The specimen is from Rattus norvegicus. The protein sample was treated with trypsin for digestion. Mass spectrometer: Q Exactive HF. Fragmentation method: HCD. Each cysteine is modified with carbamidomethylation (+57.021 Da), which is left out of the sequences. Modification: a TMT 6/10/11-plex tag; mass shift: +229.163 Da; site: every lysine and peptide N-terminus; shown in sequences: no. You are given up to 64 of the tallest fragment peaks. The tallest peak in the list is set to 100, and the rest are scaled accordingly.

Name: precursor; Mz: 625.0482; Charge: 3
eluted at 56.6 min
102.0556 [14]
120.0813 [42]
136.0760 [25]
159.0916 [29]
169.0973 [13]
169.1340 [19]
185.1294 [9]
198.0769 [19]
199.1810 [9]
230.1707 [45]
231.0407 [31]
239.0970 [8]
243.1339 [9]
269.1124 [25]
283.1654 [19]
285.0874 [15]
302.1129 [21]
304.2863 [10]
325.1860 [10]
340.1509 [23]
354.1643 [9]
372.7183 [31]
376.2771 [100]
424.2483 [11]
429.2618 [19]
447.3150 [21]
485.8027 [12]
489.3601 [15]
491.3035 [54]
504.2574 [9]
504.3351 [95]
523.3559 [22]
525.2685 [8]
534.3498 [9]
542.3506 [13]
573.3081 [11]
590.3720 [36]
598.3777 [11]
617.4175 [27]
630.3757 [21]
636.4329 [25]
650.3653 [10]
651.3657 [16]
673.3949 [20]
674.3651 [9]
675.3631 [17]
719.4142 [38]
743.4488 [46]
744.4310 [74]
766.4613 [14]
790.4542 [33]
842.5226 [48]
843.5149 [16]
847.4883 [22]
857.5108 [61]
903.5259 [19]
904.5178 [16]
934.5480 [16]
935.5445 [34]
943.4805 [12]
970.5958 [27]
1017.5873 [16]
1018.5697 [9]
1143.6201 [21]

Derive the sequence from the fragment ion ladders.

The precursor ion at m/z 625.0482 carries charge 3+, so its neutral mass is 1872.123 Da.

The y-ion series, read from the C-terminus, with a start of 19.018 (water plus a proton):
y1 376.2771: +357.2593 = K(+229.16)
y2 491.3035: +115.0264 = D
y3 590.3720: +99.0685 = V
y4 719.4142: +129.0422 = E
y5 790.4542: +71.0400 = A
y6 903.5259: +113.0717 = L/I
Step from the last y ion to MH+: 969.60 = an unread stretch

b ladder from the N-terminus, baseline proton = 1.007:
b? 542.3506: +541.3433 = an unread stretch
b? 673.3949: +131.0443 = M
b? 744.4310: +71.0361 = A
b? 857.5108: +113.0798 = L/I
b? 970.5958: +113.0850 = L/I

These steps get as far as [gap 541.3433]MALLLAEVDK, leaving the gaps open. L stands for leucine or isoleucine, which have the same mass.

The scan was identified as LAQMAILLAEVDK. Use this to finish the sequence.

- (+229.16)-LAQ: calculated 541.343, observed 541.3433
Its calculated mass is 1872.116 Da, and the precursor gives 1872.123.

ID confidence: 99%
Peak identities: 102.0556 (Imm-E); 230.1707 (whole tag); 376.2771 (y1); 491.3035 (y2); 542.3506 (b3); 590.3720 (y3); 673.3949 (b4); 719.4142 (y4); 744.4310 (b5); 790.4542 (y5); 857.5108 (b6); 903.5259 (y6); 970.5958 (b7)